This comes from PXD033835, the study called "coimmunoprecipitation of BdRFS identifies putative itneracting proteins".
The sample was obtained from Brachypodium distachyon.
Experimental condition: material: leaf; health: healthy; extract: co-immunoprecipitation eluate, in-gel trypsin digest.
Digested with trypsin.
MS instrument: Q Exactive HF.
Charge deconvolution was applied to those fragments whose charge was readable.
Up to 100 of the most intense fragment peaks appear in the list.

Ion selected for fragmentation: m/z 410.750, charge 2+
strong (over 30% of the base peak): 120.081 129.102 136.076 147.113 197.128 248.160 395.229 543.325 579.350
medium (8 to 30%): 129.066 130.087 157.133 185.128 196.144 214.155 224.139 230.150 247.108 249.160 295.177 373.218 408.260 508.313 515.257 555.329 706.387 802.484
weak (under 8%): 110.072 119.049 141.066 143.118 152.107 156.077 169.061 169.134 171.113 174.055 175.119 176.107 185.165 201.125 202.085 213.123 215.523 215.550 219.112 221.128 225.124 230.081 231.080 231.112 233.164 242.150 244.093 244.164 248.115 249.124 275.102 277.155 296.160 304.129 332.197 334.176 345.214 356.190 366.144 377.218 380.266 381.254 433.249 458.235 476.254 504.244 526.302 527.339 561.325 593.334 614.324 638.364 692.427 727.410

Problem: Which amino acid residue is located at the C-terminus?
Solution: K = lysine.

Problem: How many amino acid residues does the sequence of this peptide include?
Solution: The peptide has 7 residues.

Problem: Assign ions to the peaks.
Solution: 147.113: y1; 248.160: y2; 395.229: y3; 508.313: y4; 579.350: y5; 692.427: y6; 242.150: b2; 129.102: y1-H2O; 130.087: y1-NH3; 230.150: y2-H2O; 377.218: y3-H2O; 224.139: b2-H2O; 225.124: b2-NH3; 295.177: b3-H2O; 296.160: b3-NH3; 408.260: b4-H2O; 555.329: b5-H2O; 214.155: a2; 332.197: internal AIF; 120.081: F immonium

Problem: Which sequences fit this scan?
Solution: QIAIFTK
Estimated confidence: very high, 99%